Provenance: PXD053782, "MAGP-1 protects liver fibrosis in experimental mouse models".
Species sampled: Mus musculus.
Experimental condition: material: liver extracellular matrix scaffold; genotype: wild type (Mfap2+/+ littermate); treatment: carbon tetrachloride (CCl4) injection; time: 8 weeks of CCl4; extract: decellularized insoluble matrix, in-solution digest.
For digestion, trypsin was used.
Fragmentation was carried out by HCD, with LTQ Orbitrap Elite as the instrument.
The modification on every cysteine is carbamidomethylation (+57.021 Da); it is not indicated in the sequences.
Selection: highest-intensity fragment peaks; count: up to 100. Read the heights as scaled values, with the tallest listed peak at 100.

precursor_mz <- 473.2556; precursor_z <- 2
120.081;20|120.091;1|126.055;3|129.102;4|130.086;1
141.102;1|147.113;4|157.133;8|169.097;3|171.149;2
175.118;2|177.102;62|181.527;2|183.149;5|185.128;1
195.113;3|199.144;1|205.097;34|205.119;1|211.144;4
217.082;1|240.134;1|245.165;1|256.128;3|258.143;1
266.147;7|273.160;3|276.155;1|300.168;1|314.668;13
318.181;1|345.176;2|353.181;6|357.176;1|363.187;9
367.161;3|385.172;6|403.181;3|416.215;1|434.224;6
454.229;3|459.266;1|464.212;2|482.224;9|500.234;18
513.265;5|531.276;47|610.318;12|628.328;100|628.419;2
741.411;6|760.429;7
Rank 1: GFLPPASEK (confidence 99%)
PTMs: none; Calculated mass: 944.4967 Da; Precursor error: -0.1 ppm; Matched intensity: 84%; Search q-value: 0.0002; Precursor neutral mass: 944.497 Da
Labelled peaks:
mz,ion
120.081,imm(F)
129.102,y1-18
130.086,y1-17
141.102,internal PA-28
147.113,y1
169.097,internal PA
177.102,a2
183.149,internal LP-28
195.113,internal PP
205.097,b2
211.144,internal LP
217.082,internal SE
256.128,internal PAS
258.143,y2-18
276.155,y2
300.168,b3-18
314.668,y6(2+)
318.181,b3
345.176,y3-18
353.181,internal PPAS
363.187,y3
385.172,internal PASE
416.215,y4-18
434.224,y4
482.224,internal PPASE
513.265,y5-18
531.276,y5
610.318,y6-18
628.328,y6
741.411,y7